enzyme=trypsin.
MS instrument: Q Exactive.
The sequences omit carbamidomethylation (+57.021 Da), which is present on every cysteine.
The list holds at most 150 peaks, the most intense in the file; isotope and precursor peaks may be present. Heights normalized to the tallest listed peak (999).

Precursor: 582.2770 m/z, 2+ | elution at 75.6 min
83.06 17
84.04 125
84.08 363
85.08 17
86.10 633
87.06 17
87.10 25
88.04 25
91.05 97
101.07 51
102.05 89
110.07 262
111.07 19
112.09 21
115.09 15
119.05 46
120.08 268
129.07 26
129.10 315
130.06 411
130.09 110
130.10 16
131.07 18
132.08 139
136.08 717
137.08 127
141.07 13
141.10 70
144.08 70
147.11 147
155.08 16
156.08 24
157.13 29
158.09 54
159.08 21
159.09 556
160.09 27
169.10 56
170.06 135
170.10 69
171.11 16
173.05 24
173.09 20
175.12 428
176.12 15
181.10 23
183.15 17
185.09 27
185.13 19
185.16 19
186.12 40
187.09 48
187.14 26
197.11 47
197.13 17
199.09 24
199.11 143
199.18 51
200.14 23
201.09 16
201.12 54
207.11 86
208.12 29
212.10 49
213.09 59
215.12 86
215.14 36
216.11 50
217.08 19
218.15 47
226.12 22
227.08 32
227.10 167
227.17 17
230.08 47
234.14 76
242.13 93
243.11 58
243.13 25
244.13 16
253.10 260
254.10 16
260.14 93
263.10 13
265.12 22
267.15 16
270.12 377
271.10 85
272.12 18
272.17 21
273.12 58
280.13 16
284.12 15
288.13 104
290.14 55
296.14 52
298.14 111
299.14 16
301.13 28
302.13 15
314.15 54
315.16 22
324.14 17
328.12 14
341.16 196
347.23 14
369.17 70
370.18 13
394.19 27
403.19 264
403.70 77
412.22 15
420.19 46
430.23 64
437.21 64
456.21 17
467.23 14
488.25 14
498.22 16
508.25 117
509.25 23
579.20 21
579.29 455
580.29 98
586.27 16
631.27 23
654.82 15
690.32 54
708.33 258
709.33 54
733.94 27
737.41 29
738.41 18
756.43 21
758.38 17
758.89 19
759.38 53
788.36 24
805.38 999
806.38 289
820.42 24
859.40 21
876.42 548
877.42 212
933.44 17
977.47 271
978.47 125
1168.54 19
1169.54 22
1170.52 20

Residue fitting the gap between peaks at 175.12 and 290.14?
The distance between the peaks is 115.02, which fits the residue mass of aspartate (D), 115.03.

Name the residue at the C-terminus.
The residue is arginine (R).

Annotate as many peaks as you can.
{"805.38": "y7", "159.09": "W immonium", "876.42": "y8", "579.29": "y5", "175.12": "y1", "270.12": "b2-H2O", "806.38": "y7 isotope", "977.47": "y9", "120.08": "F immonium", "403.19": "y7++", "708.33": "y6", "877.42": "y8 isotope", "341.16": "b3-H2O", "227.10": "internal PE", "199.11": "internal PE-CO", "84.04": "E-H2O immonium", "978.47": "y9 isotope", "508.25": "y4", "298.14": "internal APE", "288.13": "b2", "580.29": "y5 isotope", "260.14": "a2", "102.05": "E immonium", "403.70": "y7++ isotope", "141.10": "internal AP-CO", "369.17": "internal APEA", "437.21": "y3", "273.12": "y2-NH3", "169.10": "internal AP", "290.14": "y2", "158.09": "y1-NH3", "709.33": "y6 isotope", "690.32": "y6-H2O", "420.19": "y3-NH3", "160.09": "W immonium isotope", "394.19": "y7-H2O++", "88.04": "D immonium", "788.36": "y7-NH3", "631.27": "internal PEAAFD", "509.25": "y4 isotope", "112.09": "R-NH3 immonium", "173.09": "internal TA", "272.12": "internal EAA", "280.13": "internal APE-H2O", "201.09": "internal EA", "299.14": "internal APE isotope", "155.08": "internal TA-H2O", "176.12": "y1 isotope", "370.18": "internal APEA isotope", "263.10": "internal FD"}

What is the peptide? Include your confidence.
1) WTAPEAAFDR | 99%